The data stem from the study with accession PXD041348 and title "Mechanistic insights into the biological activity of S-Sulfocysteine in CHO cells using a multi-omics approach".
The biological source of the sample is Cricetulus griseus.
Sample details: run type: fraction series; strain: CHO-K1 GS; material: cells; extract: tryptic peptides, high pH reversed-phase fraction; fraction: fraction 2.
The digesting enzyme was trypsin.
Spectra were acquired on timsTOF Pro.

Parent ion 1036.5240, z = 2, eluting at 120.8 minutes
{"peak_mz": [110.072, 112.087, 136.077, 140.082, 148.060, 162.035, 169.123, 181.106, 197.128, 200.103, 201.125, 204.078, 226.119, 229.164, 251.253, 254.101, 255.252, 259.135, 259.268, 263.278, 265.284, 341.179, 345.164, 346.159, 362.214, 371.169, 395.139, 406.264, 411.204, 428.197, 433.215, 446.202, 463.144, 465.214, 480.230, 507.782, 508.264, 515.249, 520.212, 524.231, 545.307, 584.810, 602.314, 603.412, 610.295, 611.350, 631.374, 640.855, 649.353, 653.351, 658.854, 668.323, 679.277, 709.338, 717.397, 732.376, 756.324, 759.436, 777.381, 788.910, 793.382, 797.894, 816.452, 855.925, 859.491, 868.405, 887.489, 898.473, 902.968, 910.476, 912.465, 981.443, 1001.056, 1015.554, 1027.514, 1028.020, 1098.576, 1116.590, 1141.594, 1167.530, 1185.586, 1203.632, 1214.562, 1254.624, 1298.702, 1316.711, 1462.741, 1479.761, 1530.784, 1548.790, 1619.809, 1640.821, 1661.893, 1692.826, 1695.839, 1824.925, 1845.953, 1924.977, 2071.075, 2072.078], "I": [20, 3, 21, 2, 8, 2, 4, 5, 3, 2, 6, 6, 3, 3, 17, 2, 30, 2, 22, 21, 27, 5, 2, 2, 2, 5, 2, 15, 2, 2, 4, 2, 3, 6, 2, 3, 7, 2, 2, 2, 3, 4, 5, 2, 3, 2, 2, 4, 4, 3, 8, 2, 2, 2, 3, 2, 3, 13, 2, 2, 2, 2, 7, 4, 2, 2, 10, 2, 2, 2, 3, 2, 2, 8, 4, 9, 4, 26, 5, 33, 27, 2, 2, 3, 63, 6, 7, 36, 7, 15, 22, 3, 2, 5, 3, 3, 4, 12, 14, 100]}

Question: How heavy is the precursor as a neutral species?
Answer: Take the m/z, subtract 1.00728, multiply what remains by 2, and you get 2071.033 Da.

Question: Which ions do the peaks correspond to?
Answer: Imm-Y 136.08; y1 148.06; internal YC(+57.02)A 395.14; b1 406.26; internal PQQGAQ 610.30; b3 631.37; y6 756.32; b4 759.44; b5 816.45; a6 859.49; b6 887.49; b7 1015.55; prec-H2O++ 1027.51; prec-NH3++ 1028.02; b8-H2O 1098.58; b8 1116.59; y10-H2O 1167.53; b9 1203.63; b10-H2O 1298.70; b10 1316.71; b11-NH3 1462.74; b11 1479.76; b13-H2O 1692.83; b15 1924.98

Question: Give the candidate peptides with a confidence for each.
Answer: (+304.21)-TPQQGAQTSLYC(+57.02)ALTE, probable

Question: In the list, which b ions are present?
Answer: b1, b3, b4, b5, b6, b7, b8, b9, b10, b11 and b15.

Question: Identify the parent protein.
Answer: NADP-retinol dehydrogenase (H671_5g13949, A0A061I382), residues 256 to 271; it is shared, with other genes numbering 1.

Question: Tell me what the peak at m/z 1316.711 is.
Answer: The peak at m/z 1316.711 is b10: the first 10 residues (TPQQGAQTSL), charge 1+.